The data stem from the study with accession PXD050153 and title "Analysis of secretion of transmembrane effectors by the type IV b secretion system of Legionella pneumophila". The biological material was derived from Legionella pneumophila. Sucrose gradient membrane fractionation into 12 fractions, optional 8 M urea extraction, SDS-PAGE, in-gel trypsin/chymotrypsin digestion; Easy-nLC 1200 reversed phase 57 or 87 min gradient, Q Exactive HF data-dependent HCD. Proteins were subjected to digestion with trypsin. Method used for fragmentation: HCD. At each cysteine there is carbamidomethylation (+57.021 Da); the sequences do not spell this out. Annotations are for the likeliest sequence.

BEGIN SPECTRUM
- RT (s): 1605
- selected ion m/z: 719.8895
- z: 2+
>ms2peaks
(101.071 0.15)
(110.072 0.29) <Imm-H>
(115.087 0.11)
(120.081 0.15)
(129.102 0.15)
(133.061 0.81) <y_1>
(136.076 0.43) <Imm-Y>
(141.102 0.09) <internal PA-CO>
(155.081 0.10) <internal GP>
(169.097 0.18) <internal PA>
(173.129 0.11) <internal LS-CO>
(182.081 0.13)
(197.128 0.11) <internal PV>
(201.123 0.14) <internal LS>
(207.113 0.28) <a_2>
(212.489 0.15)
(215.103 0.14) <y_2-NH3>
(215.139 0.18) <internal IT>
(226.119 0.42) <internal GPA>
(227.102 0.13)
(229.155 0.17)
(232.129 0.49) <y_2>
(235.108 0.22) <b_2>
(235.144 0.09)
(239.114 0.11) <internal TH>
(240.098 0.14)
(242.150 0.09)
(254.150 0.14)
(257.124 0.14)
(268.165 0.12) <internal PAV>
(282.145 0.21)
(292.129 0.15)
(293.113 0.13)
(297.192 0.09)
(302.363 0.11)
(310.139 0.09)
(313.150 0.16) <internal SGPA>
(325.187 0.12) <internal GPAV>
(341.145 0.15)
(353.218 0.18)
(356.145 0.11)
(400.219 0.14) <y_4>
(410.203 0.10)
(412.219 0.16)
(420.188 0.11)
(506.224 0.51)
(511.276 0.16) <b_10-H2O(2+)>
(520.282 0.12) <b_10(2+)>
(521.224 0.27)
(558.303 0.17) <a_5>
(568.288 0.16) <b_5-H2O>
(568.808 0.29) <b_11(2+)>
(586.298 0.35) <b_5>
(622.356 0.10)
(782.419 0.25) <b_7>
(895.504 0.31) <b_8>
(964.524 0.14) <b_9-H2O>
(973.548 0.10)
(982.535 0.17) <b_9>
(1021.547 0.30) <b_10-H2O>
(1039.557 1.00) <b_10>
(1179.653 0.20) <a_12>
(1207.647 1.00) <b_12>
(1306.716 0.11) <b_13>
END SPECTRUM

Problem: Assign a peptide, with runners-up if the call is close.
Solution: AYITHPVLSGPAVN 99%

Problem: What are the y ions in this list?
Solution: y1, y2 and y4.

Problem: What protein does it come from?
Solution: Ribose-phosphate pyrophosphokinase (prsA, A0A128SSR2), residues 246 to 259 (other genes whose proteins hold it: 1).

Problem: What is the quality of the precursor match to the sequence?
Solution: m/z calculated: 719.8881. Resulting error: +2.0 ppm.